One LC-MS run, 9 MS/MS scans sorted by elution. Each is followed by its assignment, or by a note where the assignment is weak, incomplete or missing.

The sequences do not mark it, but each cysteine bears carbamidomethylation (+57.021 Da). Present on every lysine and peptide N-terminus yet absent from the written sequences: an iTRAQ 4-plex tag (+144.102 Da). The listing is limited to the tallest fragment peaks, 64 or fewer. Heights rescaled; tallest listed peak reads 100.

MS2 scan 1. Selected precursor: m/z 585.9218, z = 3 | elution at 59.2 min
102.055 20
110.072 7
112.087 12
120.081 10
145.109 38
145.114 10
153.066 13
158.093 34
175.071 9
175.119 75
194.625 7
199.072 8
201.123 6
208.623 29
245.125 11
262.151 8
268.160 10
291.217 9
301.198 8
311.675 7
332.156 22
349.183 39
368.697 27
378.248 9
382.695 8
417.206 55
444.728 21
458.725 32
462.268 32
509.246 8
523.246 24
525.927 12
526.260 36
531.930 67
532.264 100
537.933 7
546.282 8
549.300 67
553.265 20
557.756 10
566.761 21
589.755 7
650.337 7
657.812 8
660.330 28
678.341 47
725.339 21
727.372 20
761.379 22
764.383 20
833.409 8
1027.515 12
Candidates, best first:
#1 DRFSNS[Phospho]M[Oxidation]ESLSSR | 0.99
Mods: phosphorylation on S6 and oxidation on M7
Calculated mass: 1754.7417 Da
Explained intensity: 55%
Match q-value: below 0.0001
From protein: Inactive tyrosine-protein kinase PEAK1 (Peak1, Q69Z38)
Protein positions: 1234-1246
Peak annotations:
* 102.055 = imm. E
* 112.087 = imm. R-NH3
* 120.081 = imm. F
* 145.109 = whole tag
* 158.093 = y1-NH3
* 175.071 = int SS
* 175.119 = y1
* 201.123 = int SL
* 208.623 = b2++
* 245.125 = y2-NH3
* 262.151 = y2
* 332.156 = y3-NH3
* 349.183 = y3
* 382.695 = b5++
* 417.206 = b6-H3PO4++
* 462.268 = y4
* 546.282 = b3-NH3
* 549.300 = y5
* 553.265 = parent-H3PO4+++
* 650.337 = b4
* 660.330 = y6-H2O
* 678.341 = y6
* 761.379 = y7-CH4SO
* 764.383 = b5
* 833.409 = b6-H3PO4

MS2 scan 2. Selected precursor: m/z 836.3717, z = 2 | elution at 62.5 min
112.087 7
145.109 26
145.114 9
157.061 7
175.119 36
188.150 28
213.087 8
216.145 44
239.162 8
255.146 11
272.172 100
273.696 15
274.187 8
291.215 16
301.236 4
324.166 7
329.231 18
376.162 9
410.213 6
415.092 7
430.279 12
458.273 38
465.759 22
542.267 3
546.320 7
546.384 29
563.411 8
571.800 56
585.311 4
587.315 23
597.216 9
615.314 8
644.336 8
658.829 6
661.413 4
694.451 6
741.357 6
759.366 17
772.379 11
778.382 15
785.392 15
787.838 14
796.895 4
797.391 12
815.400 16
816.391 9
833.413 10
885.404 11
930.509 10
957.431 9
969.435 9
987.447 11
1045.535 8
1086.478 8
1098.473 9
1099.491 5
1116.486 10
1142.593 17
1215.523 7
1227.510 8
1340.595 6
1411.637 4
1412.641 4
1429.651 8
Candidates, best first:
#1 ALEEGDGSVSGSS[Phospho]PR | 0.50
#2 ALEEGDGS[Phospho]VSGSSPR | 0.35
#3 ALEEGDGSVS[Phospho]GSSPR | 0.10
Positional isomers that this scan does not fully resolve.
From protein: Formin-binding protein 4 (Fnbp4, Q6ZQ03)
Protein positions: 428-442
Peak annotations under the best match:
* 112.087 = imm. R-NH3
* 145.109 = whole tag
* 175.119 = y1
* 188.150 = a1
* 216.145 = b1
* 255.146 = y2-NH3
* 272.172 = y2
* 301.236 = a2
* 329.231 = b2
* 376.162 = y7-H2O++
* 430.279 = a3
* 458.273 = b3
* 587.315 = b4
* 644.336 = b5
* 741.357 = b6-H2O
* 759.366 = b6
* 815.400 = y9-H3PO4
* 816.391 = b7
* 885.404 = b8-H2O
* 987.447 = y11-H3PO4
* 1116.486 = y12-H3PO4

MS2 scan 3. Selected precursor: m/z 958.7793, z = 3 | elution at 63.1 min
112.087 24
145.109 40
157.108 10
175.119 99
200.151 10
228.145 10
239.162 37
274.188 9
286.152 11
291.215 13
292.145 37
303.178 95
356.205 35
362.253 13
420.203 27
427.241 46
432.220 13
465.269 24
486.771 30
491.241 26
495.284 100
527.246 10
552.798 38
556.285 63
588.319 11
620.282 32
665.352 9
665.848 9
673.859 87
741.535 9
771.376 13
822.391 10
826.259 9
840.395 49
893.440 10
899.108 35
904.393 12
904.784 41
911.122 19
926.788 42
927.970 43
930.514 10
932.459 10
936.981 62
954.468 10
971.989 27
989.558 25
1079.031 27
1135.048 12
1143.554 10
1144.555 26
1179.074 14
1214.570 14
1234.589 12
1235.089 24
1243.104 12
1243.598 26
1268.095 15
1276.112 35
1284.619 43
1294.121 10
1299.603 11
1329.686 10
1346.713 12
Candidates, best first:
#1 M[Oxidation]QAESQS[Phospho]PTNVDLEDKEREQR | 0.65
#2 M[Oxidation]QAES[Phospho]QSPTNVDLEDKEREQR | 0.30
Positional isomers that this scan does not fully resolve.
From protein: 182 kDa tankyrase-1-binding protein (Tnks1bp1, P58871)
Protein positions: 1057-1077
Peak annotations under the best match:
* 112.087 = imm. R-NH3
* 145.109 = whole tag
* 157.108 = y1-H2O
* 175.119 = y1
* 286.152 = y2-NH3
* 292.145 = b1
* 303.178 = y2
* 356.205 = b2-CH4SO
* 420.203 = b2
* 427.241 = b3-CH4SO
* 432.220 = y3
* 486.771 = y6-NH3++
* 491.241 = b3
* 495.284 = y6++
* 527.246 = int PTNVD
* 552.798 = y7++
* 556.285 = b4-CH4SO
* 588.319 = y4
* 620.282 = b4
* 665.352 = y9-NH3++
* 665.848 = y9-NH3++ M+1
* 673.859 = y9++
* 771.376 = b6-CH4SO
* 904.393 = b7-H3PO4
* 927.970 = y14-H2O++
* 936.981 = y14++
* 989.558 = y6
* 1079.031 = y17-H3PO4++
* 1143.554 = y18-H3PO4++
* 1179.074 = y19-H3PO4++
* 1243.104 = y20-H3PO4++
* 1243.598 = y20-H3PO4++ M+1
* 1329.686 = y9-NH3
* 1346.713 = y9

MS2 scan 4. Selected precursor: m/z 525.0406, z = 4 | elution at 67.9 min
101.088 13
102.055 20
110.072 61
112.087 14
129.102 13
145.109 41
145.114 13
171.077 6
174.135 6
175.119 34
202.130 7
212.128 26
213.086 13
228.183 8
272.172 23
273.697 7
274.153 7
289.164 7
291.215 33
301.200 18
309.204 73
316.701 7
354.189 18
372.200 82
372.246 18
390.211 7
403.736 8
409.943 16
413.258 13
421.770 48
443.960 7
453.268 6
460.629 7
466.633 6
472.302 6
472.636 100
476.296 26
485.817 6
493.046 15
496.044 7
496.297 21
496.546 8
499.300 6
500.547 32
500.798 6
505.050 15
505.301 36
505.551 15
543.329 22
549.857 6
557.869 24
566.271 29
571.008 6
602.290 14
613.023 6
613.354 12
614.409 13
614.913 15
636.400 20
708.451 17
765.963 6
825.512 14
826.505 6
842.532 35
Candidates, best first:
#1 GSTPDS[Phospho]TLKPLRGQK | 0.40
#2 GST[Phospho]PDSTLKPLRGQK | 0.35
#3 GSTPDST[Phospho]LKPLRGQK | 0.20
Positional isomers that this scan does not fully resolve.
Peak annotations under the best match:
* 112.087 = imm. R-NH3
* 145.109 = whole tag
* 174.135 = a1
* 202.130 = b1
* 289.164 = b2
* 291.215 = y1
* 316.701 = y4++
* 372.200 = b3-H2O
* 372.246 = y7+++
* 390.211 = b3
* 409.943 = y8+++
* 413.258 = y6-NH3++
* 421.770 = y6++
* 476.296 = y3
* 500.547 = parent-H3PO4++++
* 500.798 = parent-H3PO4++++ M+1
* 557.869 = y7++
* 602.290 = b5
* 614.409 = y8++
* 614.913 = y8++ M+1
* 825.512 = y6-NH3
* 842.532 = y6

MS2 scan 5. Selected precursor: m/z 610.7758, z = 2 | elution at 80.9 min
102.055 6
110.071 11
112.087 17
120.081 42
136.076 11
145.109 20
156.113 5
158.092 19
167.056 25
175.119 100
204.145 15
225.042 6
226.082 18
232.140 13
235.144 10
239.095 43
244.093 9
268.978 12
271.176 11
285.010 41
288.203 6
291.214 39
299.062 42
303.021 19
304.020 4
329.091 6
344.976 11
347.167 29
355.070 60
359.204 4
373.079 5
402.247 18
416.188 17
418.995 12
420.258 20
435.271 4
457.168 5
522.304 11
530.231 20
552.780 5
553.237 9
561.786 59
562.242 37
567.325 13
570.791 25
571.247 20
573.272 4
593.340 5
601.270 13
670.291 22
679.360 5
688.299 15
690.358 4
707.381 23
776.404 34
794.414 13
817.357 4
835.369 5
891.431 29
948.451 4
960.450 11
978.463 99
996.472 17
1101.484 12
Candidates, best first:
#1 SDS[Phospho]NASFLR | 0.99
Mods: phosphorylation on S3
Calculated mass: 1219.5356 Da
Explained intensity: 41%
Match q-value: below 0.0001
From protein: Ankyrin-2 (Ank2, Q8C8R3)
Protein positions: 29-37
Peak annotations:
* 112.087 = imm. R-NH3
* 120.081 = imm. F
* 145.109 = whole tag
* 158.092 = y1-NH3
* 175.119 = y1
* 204.145 = a1
* 232.140 = b1
* 271.176 = y2-NH3
* 288.203 = y2
* 347.167 = b2
* 416.188 = b3-H3PO4
* 435.271 = y3
* 522.304 = y4
* 530.231 = b4-H3PO4
* 561.786 = parent-H3PO4++
* 593.340 = y5
* 601.270 = b5-H3PO4
* 688.299 = b6-H3PO4
* 690.358 = y6-NH3
* 707.381 = y6
* 776.404 = y7-H3PO4
* 835.369 = b7-H3PO4
* 891.431 = y8-H3PO4
* 948.451 = b8-H3PO4

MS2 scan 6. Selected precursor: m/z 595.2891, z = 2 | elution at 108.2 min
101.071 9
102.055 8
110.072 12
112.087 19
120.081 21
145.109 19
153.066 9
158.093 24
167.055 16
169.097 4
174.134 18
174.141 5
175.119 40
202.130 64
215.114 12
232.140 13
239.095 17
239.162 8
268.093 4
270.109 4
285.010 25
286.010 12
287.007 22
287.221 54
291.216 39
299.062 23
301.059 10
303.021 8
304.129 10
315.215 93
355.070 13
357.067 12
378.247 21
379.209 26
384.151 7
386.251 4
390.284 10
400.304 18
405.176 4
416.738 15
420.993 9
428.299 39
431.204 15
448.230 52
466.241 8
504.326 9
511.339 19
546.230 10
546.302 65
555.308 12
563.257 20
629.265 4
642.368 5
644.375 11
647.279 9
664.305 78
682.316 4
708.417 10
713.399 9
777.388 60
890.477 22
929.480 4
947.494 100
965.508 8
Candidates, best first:
#1 GIITDS[Phospho]FGR | 0.90
#2 GILTDS[Phospho]FGR | 0.05
These differ only by I and L, which have the same mass.
Mods: phosphorylation on S6
Calculated mass: 1188.5662 Da
Explained intensity: 60%
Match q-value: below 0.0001
Peak annotations under the best match:
* 112.087 = imm. R-NH3
* 120.081 = imm. F
* 145.109 = whole tag
* 158.093 = y1-NH3
* 174.134 = a1
* 175.119 = y1
* 202.130 = b1
* 215.114 = y2-NH3
* 232.140 = y2
* 287.221 = a2
* 315.215 = b2
* 379.209 = y3
* 400.304 = a3
* 428.299 = b3
* 448.230 = y4-H3PO4
* 511.339 = b4-H2O
* 546.302 = parent-H3PO4++
* 563.257 = y5-H3PO4
* 644.375 = b5
* 664.305 = y6-H3PO4
* 713.399 = b6-H3PO4
* 777.388 = y7-H3PO4
* 890.477 = y8-H3PO4

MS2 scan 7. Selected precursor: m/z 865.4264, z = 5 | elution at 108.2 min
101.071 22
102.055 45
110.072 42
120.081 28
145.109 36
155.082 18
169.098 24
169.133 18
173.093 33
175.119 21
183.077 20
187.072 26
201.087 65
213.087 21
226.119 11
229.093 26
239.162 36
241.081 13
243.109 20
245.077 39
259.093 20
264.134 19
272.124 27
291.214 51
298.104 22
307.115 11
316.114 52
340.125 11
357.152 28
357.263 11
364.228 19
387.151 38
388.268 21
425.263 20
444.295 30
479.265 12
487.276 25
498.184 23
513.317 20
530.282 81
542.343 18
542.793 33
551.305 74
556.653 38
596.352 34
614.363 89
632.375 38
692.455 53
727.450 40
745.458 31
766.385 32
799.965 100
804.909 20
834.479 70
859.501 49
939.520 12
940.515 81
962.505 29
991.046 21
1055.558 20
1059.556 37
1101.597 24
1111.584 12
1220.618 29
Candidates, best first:
#1 VLSSTINNQVAEADEAAEEETPDS[Phospho]PGVEKHDKEK | 0.90
Mods: phosphorylation on S24
Calculated mass: 4322.0926 Da
Explained intensity: 50%
From protein: Rho GTPase-activating protein 12 (Arhgap12, Q8C0D4)
Protein positions: 561-594
Peak annotations:
* 101.071 = imm. Q
* 102.055 = imm. E
* 110.072 = imm. H
* 145.109 = whole tag
* 272.124 = int AEA
* 291.214 = y1
* 298.104 = int EAD-H2O
* 316.114 = int EAD
* 357.152 = int NNQ
* 357.263 = b2
* 387.151 = int AEAD
* 444.295 = b3
* 513.317 = b4-H2O
* 614.363 = b5-H2O
* 632.375 = b5
* 692.455 = y3
* 727.450 = b6-H2O
* 745.458 = b6
* 799.965 = y10++
* 834.479 = y11-H3PO4++
* 859.501 = b7
* 940.515 = y13-H3PO4++
* 991.046 = y14-H3PO4++
* 1055.558 = y15-H3PO4++
* 1101.597 = b9

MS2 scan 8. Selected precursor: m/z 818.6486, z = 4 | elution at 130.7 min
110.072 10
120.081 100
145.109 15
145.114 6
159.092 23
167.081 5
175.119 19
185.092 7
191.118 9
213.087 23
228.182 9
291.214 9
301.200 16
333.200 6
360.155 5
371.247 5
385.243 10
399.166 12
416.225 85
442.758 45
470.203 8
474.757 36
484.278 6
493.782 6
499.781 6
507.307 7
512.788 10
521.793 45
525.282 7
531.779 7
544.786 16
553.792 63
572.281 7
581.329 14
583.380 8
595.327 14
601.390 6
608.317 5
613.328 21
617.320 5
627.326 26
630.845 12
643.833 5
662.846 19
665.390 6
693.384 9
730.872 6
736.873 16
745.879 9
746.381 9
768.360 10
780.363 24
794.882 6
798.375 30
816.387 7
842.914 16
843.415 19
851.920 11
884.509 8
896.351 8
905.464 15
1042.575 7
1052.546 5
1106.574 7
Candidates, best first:
#1 M[Oxidation]KTPADTGFAFPDWAYKPESS[Phospho]PGSR | 0.75
#2 M[Oxidation]KTPADTGFAFPDWAYKPES[Phospho]SPGSR | 0.10
Positional isomers that this scan does not fully resolve.
From protein: ETS domain-containing transcription factor ERF (Erf, P70459)
Protein positions: 1-25
Peak annotations under the best match:
* 120.081 = imm. F
* 145.109 = whole tag
* 159.092 = imm. W
* 175.119 = y1
* 185.092 = int PD-CO
* 213.087 = int PD
* 333.200 = b3++
* 360.155 = int FPD
* 399.166 = int PDW
* 416.225 = y4
* 470.203 = int PDWA
* 474.757 = b6++
* 507.307 = int AYK
* 525.282 = b7++
* 544.786 = b8-H2O++
* 553.792 = b8++
* 572.281 = y6-H3PO4
* 601.390 = b3-CH4SO
* 617.320 = y10-H3PO4++
* 627.326 = b9++
* 662.846 = b10++
* 665.390 = b3
* 693.384 = int WAYK
* 745.879 = y12-H3PO4++
* 746.381 = y12-H3PO4++ M+1
* 798.375 = y8-H3PO4
* 851.920 = y14-H3PO4++
* 884.509 = b6-CH4SO
* 896.351 = y8
* 905.464 = int PDWAYK
* 1042.575 = b8-CH4SO
* 1106.574 = b8

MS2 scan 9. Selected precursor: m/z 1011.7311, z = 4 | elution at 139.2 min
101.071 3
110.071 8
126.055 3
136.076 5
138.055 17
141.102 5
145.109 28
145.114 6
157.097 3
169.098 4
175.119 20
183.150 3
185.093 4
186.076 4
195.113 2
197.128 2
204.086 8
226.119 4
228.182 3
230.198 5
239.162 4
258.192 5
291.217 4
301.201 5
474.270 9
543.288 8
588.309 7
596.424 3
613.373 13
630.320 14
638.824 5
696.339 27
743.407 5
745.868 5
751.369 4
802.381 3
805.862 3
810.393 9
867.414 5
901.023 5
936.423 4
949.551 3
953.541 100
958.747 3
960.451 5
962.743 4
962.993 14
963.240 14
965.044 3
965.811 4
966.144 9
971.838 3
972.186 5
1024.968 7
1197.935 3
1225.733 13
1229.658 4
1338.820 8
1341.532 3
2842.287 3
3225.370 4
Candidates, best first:
#1 ISENYS[Phospho]DKS[Phospho]DVENADESSSSILKPLISPAAER | 0.50
Peak annotations:
* 136.076 = imm. Y
* 141.102 = int PA-CO
* 145.109 = whole tag
* 157.097 = int SP-CO
* 169.098 = int PA
* 175.119 = y1
* 185.093 = int SP
* 230.198 = a1
* 258.192 = b1
* 474.270 = b3
* 543.288 = y5
* 588.309 = b4
* 596.424 = int ILKP
* 613.373 = y10++
* 630.320 = y6
* 743.407 = y7
* 751.369 = b5
* 953.541 = y9
* 965.044 = y17++
* 1225.733 = y10
* 1338.820 = y11

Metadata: Origin (species): Mus musculus. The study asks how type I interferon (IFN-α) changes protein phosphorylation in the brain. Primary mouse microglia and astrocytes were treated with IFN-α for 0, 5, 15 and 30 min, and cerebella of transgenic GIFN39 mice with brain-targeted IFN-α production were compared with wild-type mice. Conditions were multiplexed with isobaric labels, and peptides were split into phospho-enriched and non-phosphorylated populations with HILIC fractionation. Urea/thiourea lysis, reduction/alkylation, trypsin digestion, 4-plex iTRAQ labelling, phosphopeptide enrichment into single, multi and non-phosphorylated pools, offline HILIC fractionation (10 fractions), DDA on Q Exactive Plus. Proteins were cut into peptides with trypsin.